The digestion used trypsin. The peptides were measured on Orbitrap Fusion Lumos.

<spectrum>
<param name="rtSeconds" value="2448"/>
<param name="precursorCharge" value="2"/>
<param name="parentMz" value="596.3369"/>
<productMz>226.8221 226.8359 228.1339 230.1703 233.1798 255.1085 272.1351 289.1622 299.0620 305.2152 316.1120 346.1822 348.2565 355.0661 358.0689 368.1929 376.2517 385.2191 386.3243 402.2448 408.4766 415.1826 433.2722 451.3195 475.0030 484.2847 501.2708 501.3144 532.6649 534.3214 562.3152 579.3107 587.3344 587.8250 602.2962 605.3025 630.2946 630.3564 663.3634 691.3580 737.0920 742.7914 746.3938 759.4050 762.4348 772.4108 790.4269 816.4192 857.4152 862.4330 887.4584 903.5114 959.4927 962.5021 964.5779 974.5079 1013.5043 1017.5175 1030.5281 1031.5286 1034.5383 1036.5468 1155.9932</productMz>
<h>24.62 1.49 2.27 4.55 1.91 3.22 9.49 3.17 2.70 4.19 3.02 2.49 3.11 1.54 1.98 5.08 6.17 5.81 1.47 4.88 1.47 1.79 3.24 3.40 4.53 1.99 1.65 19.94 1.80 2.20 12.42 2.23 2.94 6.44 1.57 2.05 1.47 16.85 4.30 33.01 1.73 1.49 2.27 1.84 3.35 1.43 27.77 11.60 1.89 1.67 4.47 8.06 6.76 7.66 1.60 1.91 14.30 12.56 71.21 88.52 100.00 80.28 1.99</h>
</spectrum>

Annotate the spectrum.
272.1351 y2-NH3
289.1622 y2
305.2152 cleaved tag
316.1120 int. GQ(deam)E
348.2565 a1
376.2517 b1
385.2191 y3-NH3
402.2448 y3
415.1826 int. GQ(deam)EV
433.2722 b2
484.2847 y4-NH3
501.3144 y4
534.3214 a3
562.3152 b3
587.3344 p-H2O²⁺
587.8250 p-NH3²⁺
630.3564 y5
663.3634 a4
691.3580 b4
759.4050 y6
762.4348 a5
772.4108 b5-H2O
790.4269 b5
816.4192 y7
903.5114 b6

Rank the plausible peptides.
{"(tmtpro)-AGQ(deam)EVLNR": 0.99}

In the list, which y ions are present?
y2, y3, y4, y5, y6 and y7.

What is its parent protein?
Large ribosomal subunit protein bL34 (rpmH, A0A150WQE0), residues 26 to 33.